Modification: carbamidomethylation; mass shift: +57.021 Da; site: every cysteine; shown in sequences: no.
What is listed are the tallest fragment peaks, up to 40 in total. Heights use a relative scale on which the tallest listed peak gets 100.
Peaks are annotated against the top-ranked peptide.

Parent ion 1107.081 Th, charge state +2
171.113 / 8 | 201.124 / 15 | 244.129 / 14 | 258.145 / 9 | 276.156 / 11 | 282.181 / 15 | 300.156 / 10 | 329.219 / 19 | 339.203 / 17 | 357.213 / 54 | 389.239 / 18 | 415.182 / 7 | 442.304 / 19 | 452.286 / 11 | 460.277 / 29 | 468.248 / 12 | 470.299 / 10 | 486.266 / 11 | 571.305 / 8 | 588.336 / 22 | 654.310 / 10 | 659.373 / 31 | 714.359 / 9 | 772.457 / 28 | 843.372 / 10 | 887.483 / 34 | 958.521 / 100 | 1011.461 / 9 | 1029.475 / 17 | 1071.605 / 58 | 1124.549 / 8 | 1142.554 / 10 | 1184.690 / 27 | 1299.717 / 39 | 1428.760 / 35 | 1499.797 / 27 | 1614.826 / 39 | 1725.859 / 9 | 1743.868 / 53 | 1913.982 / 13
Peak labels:
171.113  internal GI
201.124  b_2
244.129  internal SVG
258.145  y_2-18
276.156  y_2
282.181  b_3-18
300.156  internal GIE
329.219  a_4
339.203  b_4-18
357.213  b_4
389.239  y_3
415.182  internal GIED
442.304  a_5
452.286  b_5-18
460.277  y_4
470.299  b_5
571.305  y_5-17
588.336  y_5
659.373  y_6
772.457  y_7
887.483  y_8
958.521  y_9
1011.461  b_10-18
1029.475  b_10
1071.605  y_10
1124.549  b_11-18
1142.554  b_11
1184.690  y_11
1299.717  y_12
1428.760  y_13
1499.797  y_14
1614.826  y_15
1725.859  y_16-18
1743.868  y_16
1913.982  y_18
Candidate: ISVGIEDAEDLIADLAQALEK, 0.99
Theoretical neutral mass: 2212.1475 Da
Intensity explained: 94%
Bond coverage: 18 of 20
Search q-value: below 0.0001
Order not shown by the fragments: I1-S2, E20-K21

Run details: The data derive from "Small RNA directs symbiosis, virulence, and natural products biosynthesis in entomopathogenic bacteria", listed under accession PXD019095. The sample material stems from Photorhabdus laumondii. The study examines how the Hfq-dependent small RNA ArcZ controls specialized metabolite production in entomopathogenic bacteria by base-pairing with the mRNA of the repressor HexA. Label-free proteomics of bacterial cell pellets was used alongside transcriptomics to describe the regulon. Proteolytic enzyme: trypsin. Mass spectrometer: Q Exactive.